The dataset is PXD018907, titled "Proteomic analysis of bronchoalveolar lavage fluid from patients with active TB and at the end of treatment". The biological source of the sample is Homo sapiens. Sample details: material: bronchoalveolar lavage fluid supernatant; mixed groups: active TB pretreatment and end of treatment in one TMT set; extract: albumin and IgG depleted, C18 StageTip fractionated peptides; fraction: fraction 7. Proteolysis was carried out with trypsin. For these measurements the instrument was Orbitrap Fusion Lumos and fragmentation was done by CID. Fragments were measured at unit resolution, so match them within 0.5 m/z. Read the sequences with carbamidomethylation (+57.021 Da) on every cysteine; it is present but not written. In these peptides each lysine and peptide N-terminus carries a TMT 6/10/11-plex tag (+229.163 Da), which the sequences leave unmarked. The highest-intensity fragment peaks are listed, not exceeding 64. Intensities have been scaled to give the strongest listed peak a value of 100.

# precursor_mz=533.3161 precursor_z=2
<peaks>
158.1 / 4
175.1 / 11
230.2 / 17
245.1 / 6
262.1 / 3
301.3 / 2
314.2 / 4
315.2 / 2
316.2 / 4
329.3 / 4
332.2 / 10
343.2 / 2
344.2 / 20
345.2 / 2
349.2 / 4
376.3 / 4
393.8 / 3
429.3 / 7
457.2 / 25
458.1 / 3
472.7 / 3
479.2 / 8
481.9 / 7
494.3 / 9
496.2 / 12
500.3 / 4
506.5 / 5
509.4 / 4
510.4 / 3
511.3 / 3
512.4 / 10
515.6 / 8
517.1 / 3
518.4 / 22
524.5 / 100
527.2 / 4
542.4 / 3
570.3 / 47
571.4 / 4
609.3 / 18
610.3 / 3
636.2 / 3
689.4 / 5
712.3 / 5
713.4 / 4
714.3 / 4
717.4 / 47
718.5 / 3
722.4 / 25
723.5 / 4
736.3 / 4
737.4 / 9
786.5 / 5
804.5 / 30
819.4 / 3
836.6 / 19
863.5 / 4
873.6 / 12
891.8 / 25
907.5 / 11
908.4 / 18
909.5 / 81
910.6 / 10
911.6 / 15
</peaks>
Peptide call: NLLFSSR
Chance of being right: 99%
Molecular formula: C45[13C]4H81N12[15N]O13 | Monoisotopic mass: 1064.6181 Da | Precursor error: -0.5 ppm | Share of listed intensity explained: 54% | Precursor neutral mass: 1064.618 Da | Residues the ladder does not order: none
Fragment annotation: y1-NH3 158.1, y1 175.1, y2-NH3 245.1, y2 262.1, a1 316.2, y3-NH3 332.2, b1 344.2, y3 349.2, a2 429.3, b2 457.2, b2 isotope 458.1, y4-NH3 479.2, y4 496.2, prec-H2O++ 524.5, a3 542.4, b3 570.3, b3 isotope 571.4, y5 609.3, y5 isotope 610.3, a4 689.4, b4 717.4, b4 isotope 718.5, y6 722.4, y6 isotope 723.5, b5-H2O 786.5, b5 804.5, a6 863.5